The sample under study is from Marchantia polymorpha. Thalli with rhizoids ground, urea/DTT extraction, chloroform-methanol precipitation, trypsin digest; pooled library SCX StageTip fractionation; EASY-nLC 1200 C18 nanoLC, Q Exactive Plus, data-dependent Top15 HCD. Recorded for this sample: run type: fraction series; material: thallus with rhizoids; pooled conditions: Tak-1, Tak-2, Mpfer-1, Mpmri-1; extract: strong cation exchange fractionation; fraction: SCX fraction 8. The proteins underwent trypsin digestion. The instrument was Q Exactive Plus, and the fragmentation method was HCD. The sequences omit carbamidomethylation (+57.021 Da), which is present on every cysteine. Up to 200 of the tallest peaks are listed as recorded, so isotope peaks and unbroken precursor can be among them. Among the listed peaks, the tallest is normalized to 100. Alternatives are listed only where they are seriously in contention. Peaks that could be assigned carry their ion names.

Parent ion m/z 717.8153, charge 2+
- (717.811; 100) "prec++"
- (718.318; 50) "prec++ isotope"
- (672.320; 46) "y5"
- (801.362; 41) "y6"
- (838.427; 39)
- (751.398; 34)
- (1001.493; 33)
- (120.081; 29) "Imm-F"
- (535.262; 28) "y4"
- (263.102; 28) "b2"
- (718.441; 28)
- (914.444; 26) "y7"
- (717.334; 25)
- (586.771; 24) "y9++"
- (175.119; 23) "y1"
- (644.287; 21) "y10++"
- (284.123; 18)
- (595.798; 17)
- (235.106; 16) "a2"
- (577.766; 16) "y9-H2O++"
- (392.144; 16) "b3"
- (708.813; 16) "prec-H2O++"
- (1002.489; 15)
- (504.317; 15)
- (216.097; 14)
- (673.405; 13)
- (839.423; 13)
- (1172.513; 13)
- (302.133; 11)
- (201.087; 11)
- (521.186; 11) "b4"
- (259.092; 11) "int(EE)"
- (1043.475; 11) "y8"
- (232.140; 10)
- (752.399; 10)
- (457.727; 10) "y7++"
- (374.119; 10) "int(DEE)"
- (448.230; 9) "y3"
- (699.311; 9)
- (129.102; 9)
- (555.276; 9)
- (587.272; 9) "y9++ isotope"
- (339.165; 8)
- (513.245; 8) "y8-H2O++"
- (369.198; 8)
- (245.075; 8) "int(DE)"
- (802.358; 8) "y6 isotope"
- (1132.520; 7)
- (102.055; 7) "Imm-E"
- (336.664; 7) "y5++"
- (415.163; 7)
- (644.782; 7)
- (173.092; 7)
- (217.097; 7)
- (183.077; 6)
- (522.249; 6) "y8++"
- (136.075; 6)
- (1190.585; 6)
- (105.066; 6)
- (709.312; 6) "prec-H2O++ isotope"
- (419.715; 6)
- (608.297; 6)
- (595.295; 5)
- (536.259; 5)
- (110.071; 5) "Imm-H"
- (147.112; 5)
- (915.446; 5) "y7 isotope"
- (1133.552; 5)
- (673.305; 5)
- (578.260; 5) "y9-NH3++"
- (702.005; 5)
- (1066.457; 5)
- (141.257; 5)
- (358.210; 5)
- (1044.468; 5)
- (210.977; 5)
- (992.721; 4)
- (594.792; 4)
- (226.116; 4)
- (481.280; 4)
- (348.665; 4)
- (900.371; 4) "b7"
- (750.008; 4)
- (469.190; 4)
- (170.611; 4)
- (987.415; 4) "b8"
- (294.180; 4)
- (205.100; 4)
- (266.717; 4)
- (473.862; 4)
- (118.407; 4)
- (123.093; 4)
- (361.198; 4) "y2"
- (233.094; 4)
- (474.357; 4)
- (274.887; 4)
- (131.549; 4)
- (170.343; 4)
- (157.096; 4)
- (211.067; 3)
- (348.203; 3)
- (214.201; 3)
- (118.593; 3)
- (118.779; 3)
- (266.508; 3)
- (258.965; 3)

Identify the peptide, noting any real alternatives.
FDEELEHSSWR (0.99)

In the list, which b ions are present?
b2, b3, b4, b7 and b8.

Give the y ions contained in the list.
y1, y2, y3, y4, y5, y6, y7, y8, y9 and y10.